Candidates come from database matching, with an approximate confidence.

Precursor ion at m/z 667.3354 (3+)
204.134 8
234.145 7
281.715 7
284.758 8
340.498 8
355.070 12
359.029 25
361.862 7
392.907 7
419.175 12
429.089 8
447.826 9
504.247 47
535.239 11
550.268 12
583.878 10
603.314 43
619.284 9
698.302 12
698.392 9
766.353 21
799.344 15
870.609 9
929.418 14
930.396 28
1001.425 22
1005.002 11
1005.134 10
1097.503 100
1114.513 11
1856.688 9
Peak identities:
- y10-NH3, 1097.503
- y8, 930.396
- y9, 1001.425
- y7, 799.344
- y6, 698.302
- y5, 535.239
- y10, 1114.513
- y2, 204.134
Sequences that fit: {"SSLADVLSILAMTYSEN(deam)GK": "highly likely, 85%"}
Modified residues: deamidation on N17; Explained intensity: 40%; Cleavages seen: 7 of 18; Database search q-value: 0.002; From protein: 26S proteasome regulatory subunit RPN1 (RPN1, P38764); Stretches of unproven order: S1-I9, S15-N17, G18-K19

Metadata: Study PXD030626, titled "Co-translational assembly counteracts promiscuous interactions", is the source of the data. Derived from Saccharomyces cerevisiae. Cleavage enzyme: trypsin. Analysis was carried out on Orbitrap Fusion Lumos. Fragment m/z values are singly charged equivalents where a charge could be assigned, and as recorded otherwise.